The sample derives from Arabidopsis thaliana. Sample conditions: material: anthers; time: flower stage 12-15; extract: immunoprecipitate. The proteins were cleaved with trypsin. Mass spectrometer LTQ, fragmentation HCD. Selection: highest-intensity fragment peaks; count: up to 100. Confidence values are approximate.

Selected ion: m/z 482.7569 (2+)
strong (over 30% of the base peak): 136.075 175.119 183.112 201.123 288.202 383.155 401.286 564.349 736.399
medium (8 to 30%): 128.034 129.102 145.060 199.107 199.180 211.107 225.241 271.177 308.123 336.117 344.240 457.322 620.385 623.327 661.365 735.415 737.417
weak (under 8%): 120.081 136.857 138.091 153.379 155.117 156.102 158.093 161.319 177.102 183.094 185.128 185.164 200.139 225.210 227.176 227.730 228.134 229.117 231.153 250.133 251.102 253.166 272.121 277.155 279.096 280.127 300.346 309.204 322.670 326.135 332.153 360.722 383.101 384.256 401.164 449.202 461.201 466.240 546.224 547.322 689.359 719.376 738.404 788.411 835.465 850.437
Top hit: EVD(cam)YLLR, probability 0.45; or EVD(cam)YLIR, probability 0.45
Precursor neutral mass: 963.499 Da
Peak identities for the leading candidate: imm(Y) at 136.08, y1-NH3 at 158.09, y1 at 175.12, int(LL-CO) at 199.18, a2 at 201.12, b2-H2O at 211.11, int(LL) at 227.18, b2 at 229.12, y2-NH3 at 271.18, int(VD(cam)) at 272.12, int(YL) at 277.16, y2 at 288.20, int(D(cam)Y-CO) at 308.12, int(D(cam)Y) at 336.12, b3-H2O at 383.16, y3-NH3 at 384.26, b3 at 401.16, y3 at 401.29, int(D(cam)YL) at 449.20, y4-NH3 at 547.32, y4 at 564.35, y5-NH3 at 719.38, y5 at 736.40, y6 at 835.47